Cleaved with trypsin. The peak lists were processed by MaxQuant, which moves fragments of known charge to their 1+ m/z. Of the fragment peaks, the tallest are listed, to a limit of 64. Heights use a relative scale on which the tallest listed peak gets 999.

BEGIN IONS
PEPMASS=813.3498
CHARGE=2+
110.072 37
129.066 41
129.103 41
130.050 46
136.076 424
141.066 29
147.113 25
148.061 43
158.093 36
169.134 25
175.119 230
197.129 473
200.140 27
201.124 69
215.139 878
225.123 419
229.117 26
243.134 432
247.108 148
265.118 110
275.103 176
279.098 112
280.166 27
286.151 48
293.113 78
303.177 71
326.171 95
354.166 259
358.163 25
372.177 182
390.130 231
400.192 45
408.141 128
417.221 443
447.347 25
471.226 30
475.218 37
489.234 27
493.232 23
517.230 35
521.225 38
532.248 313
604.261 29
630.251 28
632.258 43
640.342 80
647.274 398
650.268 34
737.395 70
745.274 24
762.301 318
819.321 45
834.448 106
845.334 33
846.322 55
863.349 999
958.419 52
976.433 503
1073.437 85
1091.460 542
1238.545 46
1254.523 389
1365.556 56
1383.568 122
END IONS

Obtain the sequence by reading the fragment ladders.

The 2+ precursor at m/z 813.3498 corresponds to a neutral mass of 1624.685 Da.

The y series goes from the C-terminus, and its starting value is water plus a proton (19.018):
y1 175.119: +156.101 = R
y2 303.177: +128.058 = Q
y3 417.221: +114.044 = N
y4 532.248: +115.027 = D
y5 647.274: +115.026 = D
y6 762.301: +115.027 = D
y7 863.349: +101.048 = T
y8 976.433: +113.084 = L/I
y9 1091.460: +115.027 = D
y10 1254.523: +163.063 = Y
y11 1383.568: +129.045 = E
Taking the last y ion from MH+ leaves 242.12 = perhaps E + L/I, or K + N (order unknown)

Stepping through the b ions from the N-terminus, beginning from a proton (1.007):
b2 243.134: +242.127 = perhaps E + L/I, or K + N (order unknown)
b3 372.177: +129.043 = E
b5 650.268: +278.091 = perhaps D + Y, or F + M, or M + M(+15.99) (order unknown)

Sequence with mass gaps: [gap 242.127]EYDLTDDDNQR. L = Leu or Ile.

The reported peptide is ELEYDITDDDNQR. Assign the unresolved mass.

EL weighs 242.127, for the gap of 242.127.
Whole peptide: calculated 1624.685 Da, measured 1624.685.

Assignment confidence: secure, 99%
Peak annotations:
mz,ion
136.076,imm. Y
158.093,y1-NH3
175.119,y1
201.124,int. DI-CO
215.139,a2
225.123,b2-H2O
229.117,int. DI
243.134,b2
265.118,int. EY-CO
275.103,int. EY-H2O
279.098,int. YD
286.151,y2-NH3
293.113,int. EY
303.177,y2
354.166,b3-H2O
372.177,b3
390.130,int. EYD-H2O
400.192,y3-NH3
408.141,int. EYD
417.221,y3
493.232,int. YDIT
517.230,b4-H2O
521.225,int. LEYD
532.248,y4
630.251,y5-NH3
632.258,b5-H2O
647.274,y5
650.268,b5
745.274,y6-NH3
762.301,y6
845.334,y7-H2O
846.322,y7-NH3
863.349,y7
958.419,y8-H2O
976.433,y8
1091.460,y9
1254.523,y10
1365.556,y11-H2O
1383.568,y11